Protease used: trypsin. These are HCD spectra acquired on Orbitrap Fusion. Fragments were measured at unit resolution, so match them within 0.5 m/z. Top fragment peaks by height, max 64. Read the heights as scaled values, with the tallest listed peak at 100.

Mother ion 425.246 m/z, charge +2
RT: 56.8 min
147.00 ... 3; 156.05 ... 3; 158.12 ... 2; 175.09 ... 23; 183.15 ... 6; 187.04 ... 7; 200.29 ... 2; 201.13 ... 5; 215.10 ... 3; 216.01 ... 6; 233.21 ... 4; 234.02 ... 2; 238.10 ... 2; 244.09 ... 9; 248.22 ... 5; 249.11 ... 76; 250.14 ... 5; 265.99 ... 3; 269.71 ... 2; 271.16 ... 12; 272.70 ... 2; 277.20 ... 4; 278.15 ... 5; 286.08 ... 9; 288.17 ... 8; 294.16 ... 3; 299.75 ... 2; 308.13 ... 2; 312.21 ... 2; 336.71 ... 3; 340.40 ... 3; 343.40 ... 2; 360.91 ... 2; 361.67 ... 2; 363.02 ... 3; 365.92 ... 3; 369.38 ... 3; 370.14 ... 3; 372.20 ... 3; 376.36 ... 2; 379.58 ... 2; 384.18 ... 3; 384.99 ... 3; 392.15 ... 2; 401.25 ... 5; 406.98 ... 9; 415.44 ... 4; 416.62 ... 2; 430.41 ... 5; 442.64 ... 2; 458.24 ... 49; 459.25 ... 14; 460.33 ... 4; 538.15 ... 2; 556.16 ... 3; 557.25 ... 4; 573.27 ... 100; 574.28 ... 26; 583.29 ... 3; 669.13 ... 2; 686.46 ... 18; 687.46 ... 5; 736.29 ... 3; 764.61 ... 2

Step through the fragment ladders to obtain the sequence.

For precursor m/z 425.246 and charge 2+: neutral mass 848.477 Da.

y series read C-terminus first; origin at water plus a proton (19.018):
y1 175.09: +156.07 = R
y2 288.17: +113.08 = L/I
y3 401.25: +113.08 = L/I
y4 458.24: +56.99 = G
y5 573.27: +115.03 = D
y6 686.46: +113.19 = L/I
MH+ - last y ion: 163.02 = Y

Starting from a proton (1.007), the b series reads from the N-terminus:
b2 277.20: +276.19 = a gap (could be E + F, or E + M(+15.99), or L/I + Y, in either order)
b3 392.15: +114.95 = D

Calculated mass 848.476 Da; matched peptide YIDGILR. These steps cannot tell L from I.

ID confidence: 99%
Annotated peaks:
573.27,y5
249.11,a2
458.24,y4
574.28,y5 M+1
175.09,y1
686.46,y6
459.25,y4 M+1
271.16,y2-NH3
288.17,y2
401.25,y3
687.46,y6 M+1
277.20,b2
392.15,b3